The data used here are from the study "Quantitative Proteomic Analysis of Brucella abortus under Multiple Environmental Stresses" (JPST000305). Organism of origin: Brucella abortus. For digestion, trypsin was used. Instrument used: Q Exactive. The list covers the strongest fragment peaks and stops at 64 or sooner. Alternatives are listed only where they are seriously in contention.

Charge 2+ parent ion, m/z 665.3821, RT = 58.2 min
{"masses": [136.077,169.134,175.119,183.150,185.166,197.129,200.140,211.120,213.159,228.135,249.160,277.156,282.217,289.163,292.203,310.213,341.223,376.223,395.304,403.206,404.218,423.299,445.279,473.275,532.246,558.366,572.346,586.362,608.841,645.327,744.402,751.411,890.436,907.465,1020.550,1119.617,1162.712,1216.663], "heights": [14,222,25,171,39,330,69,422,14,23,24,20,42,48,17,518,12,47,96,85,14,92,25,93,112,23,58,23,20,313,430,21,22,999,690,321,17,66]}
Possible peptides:
1) LPVIYVIENNR: 0.99
Formula: C61H100N16O17
Share of listed intensity explained: 89%
Bond coverage: 10 of 10
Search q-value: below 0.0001
Protein: Pyruvate dehydrogenase E1 component subunit alpha (pdhA, Q57D10)
Location: 191-201
Species: Brucella abortus
Neutral mass: 1328.750 Da
Order not fixed by the main ion series: none
Identified fragments: imm Y = 136.077, int. PV-28 = 169.134, y1 = 175.119, a2 = 183.150, int. VI-28 = 185.166, int. PV = 197.129, int. VI = 213.159, int. IY-28 = 249.160, int. IY = 277.156, a3 = 282.217, y2 = 289.163, b3-18 = 292.203, b3 = 310.213, int. VIY = 376.223, a4 = 395.304, y3 = 403.206, b4 = 423.299, int. PVIY = 473.275, y4 = 532.246, a5 = 558.366, int. PVIYV = 572.346, b5 = 586.362, y10^2 = 608.841, y5 = 645.327, y6 = 744.402, y7-17 = 890.436, y7 = 907.465, y8 = 1020.550, y9 = 1119.617, y10 = 1216.663